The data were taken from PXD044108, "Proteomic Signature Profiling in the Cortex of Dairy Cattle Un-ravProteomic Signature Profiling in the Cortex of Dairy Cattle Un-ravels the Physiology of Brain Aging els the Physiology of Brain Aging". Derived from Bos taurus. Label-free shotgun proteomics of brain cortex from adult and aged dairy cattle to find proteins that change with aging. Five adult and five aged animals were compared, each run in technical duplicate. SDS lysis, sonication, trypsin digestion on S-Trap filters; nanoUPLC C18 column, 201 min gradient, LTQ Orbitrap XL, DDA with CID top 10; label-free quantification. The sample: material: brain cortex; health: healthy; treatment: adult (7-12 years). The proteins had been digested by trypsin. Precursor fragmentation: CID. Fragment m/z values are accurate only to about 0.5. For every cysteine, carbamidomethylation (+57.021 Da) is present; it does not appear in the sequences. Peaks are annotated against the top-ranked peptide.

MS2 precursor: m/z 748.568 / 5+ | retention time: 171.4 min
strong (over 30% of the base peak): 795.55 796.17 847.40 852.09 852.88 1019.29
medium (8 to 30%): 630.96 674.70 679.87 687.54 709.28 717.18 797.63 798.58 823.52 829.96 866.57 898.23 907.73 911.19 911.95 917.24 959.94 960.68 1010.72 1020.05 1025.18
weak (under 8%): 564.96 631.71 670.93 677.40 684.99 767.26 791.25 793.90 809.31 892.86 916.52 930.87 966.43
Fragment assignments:
795.55 y14^2+
852.09 y15^2+
916.52 y16^2+
959.94 y17^2+
917.24 b9
797.63 b15^2+
847.40 b16^2+
911.19 b17^2+
1019.29 b19^2+
Top candidate: LACNDNSAALLISHIVQSEIGDFDEASDREHLAK
Confidence: highly likely, 90%
Also possible: nothing close
Molecular formula: C158H252N46O57S
Matched intensity: 44%
Bond coverage: 7 of 33
From protein: FERM, ARHGEF and pleckstrin domain-containing protein 1 (FARP1, A0ABI0P3S2)
Protein positions: 149-182
Protein's organism: Bos taurus
Observed mass: 3737.804 Da
Stretches of unproven order: L1-A9, L10-I15, G21-K34